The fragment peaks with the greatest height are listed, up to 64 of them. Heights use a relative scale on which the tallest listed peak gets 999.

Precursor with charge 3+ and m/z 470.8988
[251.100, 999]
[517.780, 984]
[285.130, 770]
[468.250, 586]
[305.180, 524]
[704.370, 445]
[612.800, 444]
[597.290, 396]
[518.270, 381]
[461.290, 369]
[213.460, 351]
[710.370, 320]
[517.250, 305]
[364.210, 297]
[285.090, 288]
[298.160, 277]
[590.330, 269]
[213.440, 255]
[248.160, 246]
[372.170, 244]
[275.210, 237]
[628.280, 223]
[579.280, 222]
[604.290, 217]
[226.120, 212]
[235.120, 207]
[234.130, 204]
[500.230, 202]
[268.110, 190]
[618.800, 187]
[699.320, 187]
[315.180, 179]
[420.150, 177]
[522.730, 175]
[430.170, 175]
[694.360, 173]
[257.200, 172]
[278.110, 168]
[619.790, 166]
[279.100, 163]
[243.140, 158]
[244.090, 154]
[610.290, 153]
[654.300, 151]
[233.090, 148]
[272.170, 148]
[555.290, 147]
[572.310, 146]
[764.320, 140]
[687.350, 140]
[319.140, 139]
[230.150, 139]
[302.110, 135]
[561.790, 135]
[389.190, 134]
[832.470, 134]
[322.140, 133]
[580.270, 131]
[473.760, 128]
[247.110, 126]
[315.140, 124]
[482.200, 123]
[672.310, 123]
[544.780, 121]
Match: WDYNKNEWKK (confidence 0.99)
PTMs: none; Formula: C66H91N17O18; Theoretical neutral mass: 1409.6728 Da; Mass error: +1.3 ppm; Intensity explained: 18%; Cleavages seen: 8 of 9; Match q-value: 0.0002; Order not shown by the fragments: none
What each peak is: 275.210 y2, 461.290 y3, 590.330 y4, 704.370 y5, 832.470 y6, 473.760 y7++, 555.290 y8++, 612.800 y9++, 302.110 b2, 572.310 y4-H2O, 687.350 y5-NH3, 604.290 y9-NH3++

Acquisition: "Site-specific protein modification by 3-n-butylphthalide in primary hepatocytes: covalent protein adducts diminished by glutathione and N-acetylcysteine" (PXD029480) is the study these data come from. The sample analysed here came from Rattus norvegicus. Digestion of the proteins employed trypsin. The experiment used Q Exactive HF-X as its mass spectrometer.